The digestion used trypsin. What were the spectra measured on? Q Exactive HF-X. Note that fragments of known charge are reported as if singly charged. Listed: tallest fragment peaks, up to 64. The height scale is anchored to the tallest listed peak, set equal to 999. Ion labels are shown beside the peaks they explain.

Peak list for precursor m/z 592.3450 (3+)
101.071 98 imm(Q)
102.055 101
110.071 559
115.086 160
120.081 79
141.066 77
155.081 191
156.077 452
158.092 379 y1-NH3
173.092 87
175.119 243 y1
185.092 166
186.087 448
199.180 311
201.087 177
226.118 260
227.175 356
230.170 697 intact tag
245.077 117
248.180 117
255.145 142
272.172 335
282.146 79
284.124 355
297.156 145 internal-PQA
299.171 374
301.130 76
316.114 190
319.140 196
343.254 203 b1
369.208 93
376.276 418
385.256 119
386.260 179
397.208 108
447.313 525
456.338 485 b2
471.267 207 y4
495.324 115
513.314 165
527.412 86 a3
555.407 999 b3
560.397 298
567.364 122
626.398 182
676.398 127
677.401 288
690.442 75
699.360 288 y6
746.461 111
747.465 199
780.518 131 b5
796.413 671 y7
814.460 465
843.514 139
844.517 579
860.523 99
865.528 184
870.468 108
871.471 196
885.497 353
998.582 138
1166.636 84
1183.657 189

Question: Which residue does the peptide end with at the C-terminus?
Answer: That is arginine (R).

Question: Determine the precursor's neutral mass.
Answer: 1774.013 Da. Working: subtract the proton mass 1.00728 from the m/z, then multiply by 3.

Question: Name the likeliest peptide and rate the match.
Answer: {"(tmt)-LLVPQAQPPMPAQR": 0.99}

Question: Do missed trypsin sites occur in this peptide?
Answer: None were missed.

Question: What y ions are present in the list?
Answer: y1, y4, y6 and y7.

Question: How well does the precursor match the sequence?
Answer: The theoretical m/z is 592.3448, which gives an error of +0.3 ppm.

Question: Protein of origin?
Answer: SWI/SNF-related matrix-associated actin-dependent regulator of chromatin subfamily D member 2 (SMARCD2, Q92925), residues 119 to 132.